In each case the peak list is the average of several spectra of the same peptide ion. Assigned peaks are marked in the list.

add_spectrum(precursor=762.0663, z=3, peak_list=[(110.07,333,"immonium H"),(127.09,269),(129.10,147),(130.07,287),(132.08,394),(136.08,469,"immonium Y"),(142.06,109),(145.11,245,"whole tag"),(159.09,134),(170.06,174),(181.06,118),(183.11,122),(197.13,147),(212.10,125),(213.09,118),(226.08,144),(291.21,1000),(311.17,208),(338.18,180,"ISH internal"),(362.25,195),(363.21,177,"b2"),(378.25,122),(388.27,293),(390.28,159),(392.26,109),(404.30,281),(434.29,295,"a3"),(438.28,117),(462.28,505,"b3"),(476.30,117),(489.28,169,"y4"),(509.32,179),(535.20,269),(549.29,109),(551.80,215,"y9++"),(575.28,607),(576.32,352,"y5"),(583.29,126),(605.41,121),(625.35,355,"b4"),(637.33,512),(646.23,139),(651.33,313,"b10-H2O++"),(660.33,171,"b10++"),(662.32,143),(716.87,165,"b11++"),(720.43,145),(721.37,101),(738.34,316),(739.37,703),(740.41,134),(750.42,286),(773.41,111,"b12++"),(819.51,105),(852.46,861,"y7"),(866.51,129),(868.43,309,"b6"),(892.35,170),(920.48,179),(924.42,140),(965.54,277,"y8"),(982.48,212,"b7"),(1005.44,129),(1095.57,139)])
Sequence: [iTRAQ4plex]-AFVYNENISHLIYSLSNR, 0.99
PTMs: an iTRAQ 4-plex tag on the N-terminus
Elemental formula: C101[13C]3H158N27[15N]O30
Explained intensity: 37%
Cleavages seen: 11 of 17

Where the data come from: The sample analysed here came from Plasmodium falciparum. The data were collected using HCD fragmentation.